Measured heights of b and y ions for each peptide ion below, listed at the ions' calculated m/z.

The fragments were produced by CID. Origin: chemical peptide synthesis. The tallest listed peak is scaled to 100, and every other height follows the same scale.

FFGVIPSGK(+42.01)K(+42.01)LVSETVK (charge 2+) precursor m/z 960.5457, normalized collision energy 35
352.166	4	b3
451.234	7	b4
563.304	5	y5
564.318	14	b5
662.372	2	y6
679.398	13	b12^2
735.432	9	y13^2
748.403	1	b7
775.456	2	y7
813.477	2	y15^2
887.011	1	y16^2
945.562	3	y8
1115.667	1	y9
1145.635	1	b10
1172.688	3	y10
1258.719	1	b11
1259.721	3	y11
1356.773	100	y12
1357.788	33	b12
1469.857	9	y13
1573.862	1	b14

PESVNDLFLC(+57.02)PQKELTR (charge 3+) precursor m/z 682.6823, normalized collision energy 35
227.103	4	b2
314.135	2	b3
389.251	1	y3
436.253	3	y7^2
516.269	5	y8^2
518.293	2	y4
572.811	3	y9^2
642.273	3	b6
646.388	9	y5
702.887	9	y11^2
755.357	1	b7
760.401	6	y12^2
817.422	22	y13^2
866.956	12	y14^2
871.500	12	y7
902.425	6	b8
910.472	100	y15^2
974.993	26	y16^2
1015.509	1	b9
1031.530	4	y8
1144.614	2	y9

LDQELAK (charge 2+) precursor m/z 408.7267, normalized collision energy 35
147.113	8	y1
218.150	16	y2
229.118	44	b2
230.642	3	y4^2
294.671	7	y5^2
331.234	15	y3
352.185	5	y6^2
357.177	7	b3
460.277	20	y4
486.219	9	b4
588.335	100	y5
599.304	10	b5
670.341	8	b6
703.362	44	y6

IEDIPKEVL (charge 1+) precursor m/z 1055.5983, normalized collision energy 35
358.161	3	b3
471.245	2	b4
488.308	2	y4
568.298	4	b5
585.361	100	y5
696.393	7	b6
698.445	22	y6
813.472	9	y7
825.435	41	b7
924.504	83	b8
942.514	4	y8

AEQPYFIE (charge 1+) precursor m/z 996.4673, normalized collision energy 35
329.146	1	b3
408.213	11	y3
571.276	2	y4
589.262	7	b5
668.329	58	y5
736.330	39	b6
796.388	8	y6
849.414	100	b7
925.430	3	y7

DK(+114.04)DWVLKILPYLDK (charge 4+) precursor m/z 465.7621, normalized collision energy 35
147.113	1	y1
188.116	2	y3^2
262.140	5	y2
318.174	42	y5^2
330.143	10	b4^2
358.172	4	b2
368.234	3	y9^3
374.716	1	y6^2
375.224	45	y3
379.677	8	b5^2
401.257	5	y10^3
409.236	5	b9^3
431.258	1	y7^2
436.219	1	b6^2
441.587	13	b10^3
473.199	3	b3
495.305	2	y8^2
495.942	3	b11^3
500.267	2	b7^2
501.625	3	y12^3
533.636	2	b12^3
538.287	20	y4
551.847	54	y9^2
556.809	32	b8^2
601.381	19	y10^2
613.351	100	b9^2
635.340	31	y5
659.278	5	b4
661.877	25	b10^2
694.421	2	y11^2
743.409	8	b11^2
758.347	2	b5
861.508	2	y7
871.431	1	b6

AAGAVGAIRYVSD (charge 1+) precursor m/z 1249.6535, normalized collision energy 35
498.267	12	b7
611.351	8	b8
639.310	10	y5
752.394	6	y6
767.452	58	b9
823.431	4	y7
880.452	19	y8
930.516	12	b10
979.521	10	y9
1029.584	19	b11
1050.558	10	y10
1107.579	35	y11
1116.616	100	b12
1178.616	10	y12

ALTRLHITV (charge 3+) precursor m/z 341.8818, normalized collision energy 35
118.086	5	y1
185.128	13	b2
219.134	4	y2
332.218	10	y3
346.714	2	b6^2
403.256	11	b7^2
420.259	100	y7^2
453.780	75	b8^2
476.801	20	y8^2

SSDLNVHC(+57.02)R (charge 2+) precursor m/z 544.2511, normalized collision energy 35
175.071	6	b2
286.142	2	y4^2
290.098	21	b3
335.150	39	y2
343.164	8	y5^2
399.706	46	y6^2
403.182	9	b4
457.195	48	b8^2
472.209	100	y3
500.735	23	y8^2
517.225	22	b5
571.277	39	y4
616.294	18	b6
685.320	60	y5
753.353	22	b7
798.404	11	y6
913.383	13	b8

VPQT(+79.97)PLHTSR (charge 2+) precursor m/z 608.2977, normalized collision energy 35
262.151	1	y2
363.199	2	y3
500.258	4	y4
506.201	3	b4
510.237	8	y8^2
521.242	1	b9^2
558.763	100	y9^2
710.394	11	y6

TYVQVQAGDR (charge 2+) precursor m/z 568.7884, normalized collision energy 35
175.119	3	y1
265.118	54	b2
290.146	5	y2
347.167	23	y3
364.187	29	b3
387.199	3	y7^2
418.204	40	y4
436.733	62	y8^2
492.245	23	b4
518.265	3	y9^2
546.263	91	y5
591.314	35	b5
645.331	57	y6
719.372	17	b6
773.390	82	y7
790.409	15	b7
847.431	5	b8
872.458	100	y8
962.458	6	b9

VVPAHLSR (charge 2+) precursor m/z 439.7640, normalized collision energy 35
199.144	6	b2
256.651	2	y4^2
340.696	100	y6^2
390.230	1	y7^2
512.294	2	y4
680.384	25	y6

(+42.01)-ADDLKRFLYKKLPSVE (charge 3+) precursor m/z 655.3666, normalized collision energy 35
229.082	3	b2
247.129	6	y2
344.109	9	b3
371.198	6	b6^2
400.747	3	y7^2
431.214	28	y4
444.732	9	b7^2
457.193	3	b4
482.279	6	y8^2
501.274	6	b8^2
538.821	9	y9^2
544.298	12	y5
582.806	16	b9^2
585.288	12	b5
612.355	31	y10^2
646.854	53	b10^2
672.393	12	y6
690.406	16	y11^2
710.901	22	b11^2
741.389	6	b6
754.453	25	y12^2
767.443	72	b12^2
800.488	16	y7
810.995	19	y13^2
815.969	25	b13^2
859.485	28	b14^2
868.509	12	y14^2
888.457	12	b7
909.020	100	b15^2
926.022	12	y15^2
963.551	16	y8
1001.541	6	b8
1164.605	6	b9

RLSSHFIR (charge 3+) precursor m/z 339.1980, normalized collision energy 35
135.600	1	b2^2
175.119	9	y1
179.116	3	b3^2
218.139	3	y3^2
270.192	5	b2
286.669	25	y4^2
288.203	33	y2
291.161	43	b5^2
330.185	19	y5^2
357.224	10	b3
364.696	11	b6^2
373.701	4	y6^2
421.238	3	b7^2
430.243	10	y7^2
435.271	100	y3
444.257	35	b4
572.330	2	y4
581.315	12	b5